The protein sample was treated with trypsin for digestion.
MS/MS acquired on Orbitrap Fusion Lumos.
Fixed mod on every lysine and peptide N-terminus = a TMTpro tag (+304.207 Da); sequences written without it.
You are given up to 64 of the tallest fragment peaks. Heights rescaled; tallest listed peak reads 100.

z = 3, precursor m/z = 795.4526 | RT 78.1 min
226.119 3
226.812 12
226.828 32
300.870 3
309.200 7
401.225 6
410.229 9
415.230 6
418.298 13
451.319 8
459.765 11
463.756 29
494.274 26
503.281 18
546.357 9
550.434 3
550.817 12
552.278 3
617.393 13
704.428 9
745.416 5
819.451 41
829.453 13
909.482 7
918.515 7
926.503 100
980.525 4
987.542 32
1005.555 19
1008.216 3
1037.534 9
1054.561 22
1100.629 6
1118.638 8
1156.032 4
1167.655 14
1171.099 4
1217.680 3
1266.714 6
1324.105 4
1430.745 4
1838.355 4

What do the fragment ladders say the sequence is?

The precursor at m/z 795.4526 with charge 3+ has a neutral mass of 2383.336 Da.

y series, C-terminal residue first, counted from water plus a proton (19.018):
y? 829.453: +810.435 = a gap, left open
y? 926.503: +97.050 = P
y? 1054.561: +128.058 = Q
y? 1167.655: +113.094 = L/I
y? 1266.714: +99.059 = V
From the last y ion up to MH+: 1117.63 = a gap, left open

b ions read from the N-terminal end; the starting point is a proton (1.007):
b1 418.298: +417.291 = L/I with the terminal +304.21
b2 546.357: +128.059 = Q
b3 617.393: +71.036 = A
b4 704.428: +87.035 = S
b5 819.451: +115.023 = D
b6 918.515: +99.064 = V
b7 1005.555: +87.040 = S
b8 1118.638: +113.083 = L/I

Result: LQASDVSLVLQP(810.435 Da), incomplete where a mass is shown. L = Leu or Ile.

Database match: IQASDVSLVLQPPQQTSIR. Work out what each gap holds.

810.435 = PQQTSIR (calculated 810.435)
Calculated mass 2383.340 Da; observed 2383.336 Da.

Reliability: 99%
Annotated peaks: 829.453 [y7] | 415.230 [y7 2+] | 926.503 [y8] | 463.756 [y8 2+] | 1054.561 [y9] | 1167.655 [y10] | 1266.714 [y11] | 418.298 [b1] | 546.357 [b2] | 617.393 [b3] | 704.428 [b4] | 819.451 [b5] | 918.515 [b6] | 1005.555 [b7] | 1118.638 [b8] | 909.482 [y8-NH3] | 1037.534 [y9-NH3] | 987.542 [b7-H2O] | 1100.629 [b8-H2O] | 226.119 [QP internal] | 552.278 [PPQQT internal]